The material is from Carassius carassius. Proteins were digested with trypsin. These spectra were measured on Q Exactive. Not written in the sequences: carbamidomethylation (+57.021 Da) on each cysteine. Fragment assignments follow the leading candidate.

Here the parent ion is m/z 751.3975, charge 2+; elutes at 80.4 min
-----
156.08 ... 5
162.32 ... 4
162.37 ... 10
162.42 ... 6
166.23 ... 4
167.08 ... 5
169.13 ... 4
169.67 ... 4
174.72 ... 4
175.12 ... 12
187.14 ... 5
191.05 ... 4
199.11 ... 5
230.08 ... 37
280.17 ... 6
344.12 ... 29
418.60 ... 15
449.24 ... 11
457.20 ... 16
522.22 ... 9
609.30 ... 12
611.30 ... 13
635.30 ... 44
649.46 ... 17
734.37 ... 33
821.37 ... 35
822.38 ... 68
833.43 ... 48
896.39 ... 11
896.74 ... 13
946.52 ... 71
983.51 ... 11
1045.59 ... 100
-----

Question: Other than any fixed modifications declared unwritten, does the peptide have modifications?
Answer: No, nothing to report.

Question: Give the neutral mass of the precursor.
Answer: By the relation M = (m/z − 1.00728) × 2, M is 1500.780 Da.

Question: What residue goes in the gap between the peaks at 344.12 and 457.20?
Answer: Difference 113.08, in line with leucine or isoleucine (L/I) (residue mass 113.08).

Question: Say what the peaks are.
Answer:
230.08,b2
344.12,b3
449.24,y5
457.20,b4
635.30,y7
734.37,y8
833.43,y9
946.52,y10
1045.59,y11

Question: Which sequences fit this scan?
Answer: DNNIVIVVGETGSGK (firm, 99%)